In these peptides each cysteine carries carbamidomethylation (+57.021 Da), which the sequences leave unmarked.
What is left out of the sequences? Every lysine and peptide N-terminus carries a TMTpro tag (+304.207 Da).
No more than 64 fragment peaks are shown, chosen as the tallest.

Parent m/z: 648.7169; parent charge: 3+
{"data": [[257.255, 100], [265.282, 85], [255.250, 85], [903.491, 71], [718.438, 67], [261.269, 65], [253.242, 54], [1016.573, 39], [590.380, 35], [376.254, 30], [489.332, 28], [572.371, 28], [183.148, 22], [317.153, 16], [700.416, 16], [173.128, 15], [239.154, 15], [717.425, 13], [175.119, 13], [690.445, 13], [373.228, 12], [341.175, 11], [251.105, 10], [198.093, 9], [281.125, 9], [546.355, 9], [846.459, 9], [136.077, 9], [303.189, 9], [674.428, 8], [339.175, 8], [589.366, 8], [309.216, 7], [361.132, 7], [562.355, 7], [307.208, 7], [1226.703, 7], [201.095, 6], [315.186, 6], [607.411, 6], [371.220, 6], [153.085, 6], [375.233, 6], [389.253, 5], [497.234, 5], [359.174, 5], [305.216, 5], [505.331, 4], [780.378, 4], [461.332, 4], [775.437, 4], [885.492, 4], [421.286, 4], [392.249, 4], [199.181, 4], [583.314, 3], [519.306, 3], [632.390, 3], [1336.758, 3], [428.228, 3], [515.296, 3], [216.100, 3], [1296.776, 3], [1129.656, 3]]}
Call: ALTQPLLGEQSLLTR
P(correct): 99%
Modified residues: only the fixed ones | Molecular formula: C80[13C]7H151N21[15N]2O26 | Backbone bonds with an ion: 12 of 14 | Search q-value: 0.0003 | Measured neutral mass: 1943.129 Da
Assigned peaks: y1 at 175.119 | cleaved tag at 305.216 | b1 at 376.254 | y3 at 389.253 | a2 at 461.332 | b2 at 489.332 | b3-H2O at 572.371 | y5 at 589.366 | b3 at 590.380 | a4 at 690.445 | y6 at 717.425 | b4 at 718.438 | y7 at 846.459 | y8-H2O at 885.492 | y8 at 903.491 | y9 at 1016.573 | y10 at 1129.656 | y11 at 1226.703 | y12-H2O at 1336.758

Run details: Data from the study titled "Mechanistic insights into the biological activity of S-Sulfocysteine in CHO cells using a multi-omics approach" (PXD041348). Sample from Cricetulus griseus. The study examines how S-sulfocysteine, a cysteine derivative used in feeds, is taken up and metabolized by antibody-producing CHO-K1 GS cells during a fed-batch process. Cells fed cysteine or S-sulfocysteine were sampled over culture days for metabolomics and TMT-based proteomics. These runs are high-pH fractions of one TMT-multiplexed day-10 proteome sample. Sample details: run type: fraction series; strain: CHO-K1 GS; material: cells; extract: tryptic peptides, high pH reversed-phase fraction; fraction: fraction 3. The peptides result from digestion with trypsin. Recorded on timsTOF Pro.